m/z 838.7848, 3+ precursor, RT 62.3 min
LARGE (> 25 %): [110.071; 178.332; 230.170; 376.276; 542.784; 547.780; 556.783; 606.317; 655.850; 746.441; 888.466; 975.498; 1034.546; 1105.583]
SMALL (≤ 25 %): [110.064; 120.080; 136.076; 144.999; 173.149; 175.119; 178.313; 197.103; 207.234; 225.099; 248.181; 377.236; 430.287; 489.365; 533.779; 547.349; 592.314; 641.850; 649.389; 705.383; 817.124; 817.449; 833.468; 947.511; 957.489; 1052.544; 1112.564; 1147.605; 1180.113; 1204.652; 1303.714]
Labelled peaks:
376.276 → y1
489.365 → y2
649.389 → y3
746.441 → y4
833.468 → y5
947.511 → y6
1034.546 → y7
1105.583 → y8
1204.652 → y9
1303.714 → y10
377.236 → b1
547.349 → b3
888.466 → b6
975.498 → b7
1112.564 → b8
556.783 → b8++
606.317 → b9++
655.850 → b10++
705.383 → b11++
957.489 → b7-H2O
547.780 → b8-H2O++
197.103 → int. SH-CO
225.099 → int. SH
110.071 → imm(H)
120.080 → imm(F)
230.170 → intact tag
Candidate: (tmt)-FLGPEDSHVVVASNSPC(cam)LK(tmt) [99%]
Error: -1.1 ppm
Bonds covered: 15 of 18
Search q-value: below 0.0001
Protein: Transducin beta-like protein 3 (TBL3, Q12788)
Taxon: Homo sapiens
Observed mass: 2513.333 Da

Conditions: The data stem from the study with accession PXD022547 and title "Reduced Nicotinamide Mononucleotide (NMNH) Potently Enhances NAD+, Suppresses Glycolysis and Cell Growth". The sample derives from Homo sapiens. Recorded for this sample: material: cultured cells. Enzymatic digestion was performed using trypsin. Fragmentation was carried out by HCD, with Orbitrap Fusion Lumos as the instrument.